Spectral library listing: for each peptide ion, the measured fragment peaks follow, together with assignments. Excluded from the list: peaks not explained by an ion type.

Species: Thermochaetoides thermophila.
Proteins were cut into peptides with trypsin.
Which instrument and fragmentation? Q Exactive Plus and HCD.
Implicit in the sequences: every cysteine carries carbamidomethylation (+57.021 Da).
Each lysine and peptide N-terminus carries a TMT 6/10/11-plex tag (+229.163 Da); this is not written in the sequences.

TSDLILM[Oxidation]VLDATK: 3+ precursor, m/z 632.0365
```text
185.164 / 2% <internal VL-CO>
201.123 / 1% <internal DL-CO>
213.159 / 2% <internal VL>
219.115 / 7% <internal M[Oxidation]V-CO>
229.117 / 2% <internal DL>
230.169 / 8% <whole tag>
247.110 / 4% <internal M[Oxidation]V>
261.126 / 11% <internal LM[Oxidation]>
300.154 / 1% <internal LDA>
328.185 / 2% <internal VLD>
360.194 / 6% <internal LM[Oxidation]V>
376.274 / 29% <y1>
380.224 / 8% <y5-NH3++>
459.311 / 2% <y2-H2O>
475.222 / 2% <internal M[Oxidation]VLD>
477.322 / 33% <y2>
530.349 / 4% <y3-H2O>
533.275 / 16% <b3>
548.359 / 37% <y3>
610.702 / 2% <precursor-CH4SO+++>
645.375 / 8% <y4-H2O>
646.360 / 48% <b4>
663.386 / 68% <y4>
731.448 / 7% <a5>
741.435 / 1% <b5-H2O>
758.453 / 8% <y5-H2O>
759.443 / 100% <b5>
776.470 / 37% <y5>
844.535 / 1% <a6>
854.522 / 1% <b6-H2O>
857.531 / 2% <y6-H2O>
872.527 / 47% <b6>
875.538 / 13% <y6>
955.564 / 5% <b7-CH4SO>
958.573 / 4% <y7-CH4SO>
1019.562 / 26% <b7>
1054.631 / 1% <b8-CH4SO>
1071.656 / 1% <y8-CH4SO>
1118.633 / 5% <b8>
```
Match probability: 99%

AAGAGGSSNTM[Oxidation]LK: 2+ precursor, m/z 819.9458
```text
230.169 / 6% <whole tag>
273.212 / 2% <a1>
301.206 / 5% <b1>
372.243 / 4% <b2>
376.274 / 4% <y1>
429.264 / 2% <b3>
472.306 / 1% <a4>
489.359 / 3% <y2>
500.302 / 3% <b4>
557.323 / 1% <b5>
572.396 / 2% <y3-CH4SO>
614.344 / 1% <b6>
787.947 / 100% <precursor-CH4SO++>
810.944 / 2% <precursor-H2O++>
811.439 / 2% <precursor-NH3++>
902.452 / 2% <b9>
975.508 / 1% <a10>
1003.498 / 2% <b10>
1018.571 / 1% <y8-CH4SO>
1075.590 / 3% <y9-CH4SO>
1086.536 / 1% <b11-CH4SO>
1139.590 / 1% <y9>
1199.619 / 2% <b12-CH4SO>
1203.649 / 3% <y11-CH4SO>
1267.650 / 1% <y11>
1274.688 / 3% <y12-CH4SO>
1338.682 / 1% <y12>
```
Match probability: 99%

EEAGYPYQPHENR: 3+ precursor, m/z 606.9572
```text
101.071 / 3% <immonium Q>
110.071 / 2% <immonium H>
136.075 / 29% <immonium Y>
175.118 / 5% <y1>
207.124 / 1% <internal PH-CO>
230.169 / 6% <whole tag>
233.128 / 14% <internal YP-CO>
235.118 / 5% <internal PH>
261.122 / 10% <internal YP>
272.134 / 1% <y2-NH3>
278.134 / 8% <y4++>
289.161 / 9% <y2>
292.128 / 1% <internal YQ>
326.660 / 13% <y5++>
331.216 / 8% <a1>
359.212 / 3% <b1>
364.161 / 1% <internal PHE>
381.685 / 5% <y6-H2O++>
382.176 / 5% <y6-NH3++>
389.180 / 10% <internal PYQ>
418.203 / 7% <y3>
460.260 / 1% <a2>
478.203 / 1% <internal PHEN>
488.254 / 7% <b2>
512.235 / 2% <y8-NH3++>
520.747 / 5% <y8++>
531.298 / 1% <a3>
538.235 / 2% <y4-NH3>
555.262 / 10% <y4>
559.291 / 8% <b3>
598.304 / 1% <b4-H2O>
616.312 / 72% <b4>
634.303 / 1% <y5-H2O>
635.288 / 7% <y5-NH3>
652.314 / 95% <y5>
751.381 / 32% <a5>
761.365 / 2% <b5-H2O>
762.366 / 4% <y6-H2O>
763.346 / 14% <y6-NH3>
779.375 / 100% <b5>
876.429 / 3% <b6>
926.409 / 3% <y7-NH3>
943.436 / 14% <y7>
1011.497 / 6% <a7>
1023.464 / 3% <y8-NH3>
1039.491 / 13% <b7>
1040.490 / 21% <y8>
1139.556 / 2% <a8>
1167.545 / 3% <b8>
```
Match probability: 99%

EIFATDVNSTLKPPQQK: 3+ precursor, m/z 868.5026
```text
230.169 / 33% <whole tag>
331.217 / 2% <a1>
359.212 / 13% <b1>
365.226 / 2% <y4++>
376.275 / 9% <y1>
413.751 / 13% <y5++>
444.301 / 3% <a2>
451.230 / 2% <internal PPQQ>
472.295 / 11% <b2>
504.333 / 5% <y2>
592.380 / 8% <y6++>
615.366 / 4% <y3-NH3>
619.364 / 11% <b3>
632.391 / 4% <y3>
648.922 / 3% <y7++>
690.400 / 10% <b4>
699.444 / 2% <y8++>
699.947 / 2% <y8++ M+1>
729.445 / 15% <y4>
742.963 / 3% <y9++>
791.449 / 4% <b5>
799.982 / 3% <y10++>
809.477 / 2% <y5-NH3>
826.497 / 100% <y5>
849.520 / 7% <y11++>
862.500 / 5% <precursor-H2O+++>
862.831 / 9% <precursor-NH3+++>
880.500 / 4% <b12-H2O++>
889.506 / 71% <b12++>
906.476 / 20% <b6>
907.029 / 3% <y12++>
938.035 / 2% <b13++>
957.555 / 3% <y13++>
993.074 / 4% <y14++>
1005.545 / 8% <b7>
1050.582 / 1% <b15++>
1066.607 / 7% <y15++>
1114.622 / 3% <b16++>
1119.590 / 4% <b8>
1123.149 / 6% <y16++>
1183.754 / 7% <y6>
1206.621 / 3% <b9>
1289.657 / 2% <b10-H2O>
1420.754 / 6% <b11>
```
Match probability: 99%